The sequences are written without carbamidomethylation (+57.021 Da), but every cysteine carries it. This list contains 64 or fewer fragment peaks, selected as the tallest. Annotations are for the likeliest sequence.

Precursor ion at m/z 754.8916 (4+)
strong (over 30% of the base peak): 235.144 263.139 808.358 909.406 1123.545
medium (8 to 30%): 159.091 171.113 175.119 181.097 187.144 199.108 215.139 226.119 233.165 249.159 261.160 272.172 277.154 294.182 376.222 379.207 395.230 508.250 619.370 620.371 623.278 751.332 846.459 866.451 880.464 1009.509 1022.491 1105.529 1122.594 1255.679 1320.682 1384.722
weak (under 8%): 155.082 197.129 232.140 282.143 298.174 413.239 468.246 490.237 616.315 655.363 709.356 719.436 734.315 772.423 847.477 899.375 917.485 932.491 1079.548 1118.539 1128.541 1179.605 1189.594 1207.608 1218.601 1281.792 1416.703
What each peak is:
* 171.113 = int GI
* 175.119 = y1
* 181.097 = int PT-H2O
* 187.144 = int TL-CO
* 197.129 = int TL-H2O
* 199.108 = int PT
* 215.139 = int TL
* 226.119 = int PAG
* 232.140 = y2
* 235.144 = a2
* 249.159 = int YI-CO
* 263.139 = b2
* 277.154 = int YI
* 376.222 = b3
* 379.207 = y3
* 413.239 = int TPTL
* 468.246 = int PAGIE
* 490.237 = y4-H2O
* 508.250 = y4
* 623.278 = y5
* 709.356 = y13-NH3++
* 734.315 = y6-NH3
* 751.332 = y6
* 808.358 = y7
* 909.406 = y8
* 917.485 = b7
* 1022.491 = y9
* 1105.529 = y10-H2O
* 1123.545 = y10
* 1218.601 = y11-H2O
* 1255.679 = b11
* 1384.722 = b12
* 1416.703 = y13-H2O
Putative IDs:
1) VYIYLQHPAGIEPTPTLTLTGQDEFGR - 99%
PTMs: none
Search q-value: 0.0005
Measured neutral mass: 3015.537 Da

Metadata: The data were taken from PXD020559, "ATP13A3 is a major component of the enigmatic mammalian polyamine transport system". Species sampled: Cricetulus griseus. The sample: strain: CHO cells; material: cells; extract: membrane fraction. Proteolysis: trypsin. Note that the instrument was Q Exactive HF. Note that fragments of known charge are reported as if singly charged.